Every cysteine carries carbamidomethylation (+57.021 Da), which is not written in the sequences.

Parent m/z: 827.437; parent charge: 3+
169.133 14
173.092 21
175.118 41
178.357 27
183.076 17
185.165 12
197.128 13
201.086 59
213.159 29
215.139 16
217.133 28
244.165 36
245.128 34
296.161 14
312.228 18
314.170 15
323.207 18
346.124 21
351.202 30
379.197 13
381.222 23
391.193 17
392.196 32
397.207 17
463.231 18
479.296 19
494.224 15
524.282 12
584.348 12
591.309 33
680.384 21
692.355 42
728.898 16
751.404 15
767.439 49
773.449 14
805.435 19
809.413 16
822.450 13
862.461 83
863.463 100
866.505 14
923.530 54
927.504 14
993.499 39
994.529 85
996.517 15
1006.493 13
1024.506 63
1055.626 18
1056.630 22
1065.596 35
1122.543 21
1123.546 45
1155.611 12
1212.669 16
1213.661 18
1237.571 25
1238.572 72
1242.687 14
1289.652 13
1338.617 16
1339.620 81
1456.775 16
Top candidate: GSASDQKPGPVPFFAAGVSSVLHPK (prob. 0.90)
Monoisotopic mass: 2479.2860 Da | Intensity explained: 24% | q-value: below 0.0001 | Precursor neutral mass: 2479.289 Da
Peak identities: y2 at 244.165 | y3 at 381.222 | y7 at 767.439 | y8 at 866.505 | y9 at 923.530 | y11 at 1065.596 | y12 at 1212.669 | y13(2+) at 680.384 | y14 at 1456.775 | y14(2+) at 728.898 | b11 at 1024.506 | b11-18 at 1006.493 | PGPV internal at 351.202 | PFF internal at 392.196 | PFFA internal at 463.231
Probably mixed in: EALTDEMGLTSLTDR, 2+, precursor 826.39. Ions: y1 at 175.118 | b2 at 201.086 | b3 at 314.170 | y3 at 391.193 | y5 at 591.309 | y6 at 692.355 | y7 at 805.435 | y8 at 862.461 | y9 at 993.499 | y10 at 1122.543 | y11 at 1237.571 | y12 at 1338.617

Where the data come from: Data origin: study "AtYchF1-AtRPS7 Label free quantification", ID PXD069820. Biological source: Arabidopsis thaliana. Digest: trypsin. Setup: Orbitrap Fusion Lumos, HCD.